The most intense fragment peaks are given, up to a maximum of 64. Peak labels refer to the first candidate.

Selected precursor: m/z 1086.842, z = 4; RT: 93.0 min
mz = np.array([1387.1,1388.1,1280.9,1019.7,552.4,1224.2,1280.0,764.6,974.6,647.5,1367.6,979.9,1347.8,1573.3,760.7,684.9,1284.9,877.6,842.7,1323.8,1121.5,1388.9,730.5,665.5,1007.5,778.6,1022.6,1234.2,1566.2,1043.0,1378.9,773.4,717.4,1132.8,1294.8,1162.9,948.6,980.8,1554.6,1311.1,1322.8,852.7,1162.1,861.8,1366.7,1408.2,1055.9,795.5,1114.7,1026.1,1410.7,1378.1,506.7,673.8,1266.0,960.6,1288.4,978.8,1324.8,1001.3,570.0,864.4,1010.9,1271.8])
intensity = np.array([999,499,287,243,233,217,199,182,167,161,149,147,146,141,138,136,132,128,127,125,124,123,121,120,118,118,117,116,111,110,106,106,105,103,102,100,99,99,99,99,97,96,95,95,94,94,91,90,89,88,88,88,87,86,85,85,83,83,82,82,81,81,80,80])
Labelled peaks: 948.6 = y9; 1019.7 = y10; 1132.8 = y11; 1280.0 = y12; 1387.1 = y26++; 552.4 = b5; 665.5 = b6; 778.6 = b7; 877.6 = b8; 978.8 = b9; 1162.9 = b11; 1322.8 = b12; 730.5 = b13++; 647.5 = b6-H2O
Sequence: LLSHTLLVTLAC[Carbamidomethyl]HLPNDFTPAVHASLDKFLANVSTVLTSK
Reliability: strong, 90%
Competing matches: none
Modifications: carbamidomethylation on C12 | Chemical formula: C197H319N51O57S | Calculated mass: 4343.3352 Da | Share of listed intensity explained: 32% | Cleavages seen: 13 of 39 | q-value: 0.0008 | Order not shown by the fragments: L1-T5, L10-A11, P15-K28, N32-K40

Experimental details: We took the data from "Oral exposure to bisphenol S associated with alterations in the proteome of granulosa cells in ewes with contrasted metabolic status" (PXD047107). The sample was taken from Ovis aries. The sample: strain: Ile-de-France; material: granulosa cells from preovulatory follicles; fraction: gel band 2. The digesting enzyme was trypsin. Instrument | LTQ Orbitrap Velos. The fragment scans are low resolution (about ±0.5 m/z).